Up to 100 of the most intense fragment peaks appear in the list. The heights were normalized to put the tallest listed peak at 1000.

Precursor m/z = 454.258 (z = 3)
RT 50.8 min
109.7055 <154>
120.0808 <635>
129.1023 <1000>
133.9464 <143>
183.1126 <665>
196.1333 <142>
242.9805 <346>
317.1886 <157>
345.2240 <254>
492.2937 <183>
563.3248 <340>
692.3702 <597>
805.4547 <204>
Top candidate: QVAEKLEAFLGR
Est. probability: 90%
Mods: none; Chemical formula: C61H101N17O18; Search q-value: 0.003; Precursor neutral mass: 1359.752 Da; Residues the ladder does not order: Q1-K5, L10-R12
Peaks accounted for:
345.2240,y3
492.2937,y4
563.3248,y5
692.3702,y6
805.4547,y7
120.0808,Imm-F

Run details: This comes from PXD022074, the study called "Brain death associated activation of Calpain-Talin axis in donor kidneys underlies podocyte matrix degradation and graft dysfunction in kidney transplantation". Sampled organism(s): Homo sapiens. Sample conditions: run type: fraction series; material: kidney cortex biopsy, pooled; fraction: gel slice 20. Digested with trypsin. Instrument used: Q Exactive HF.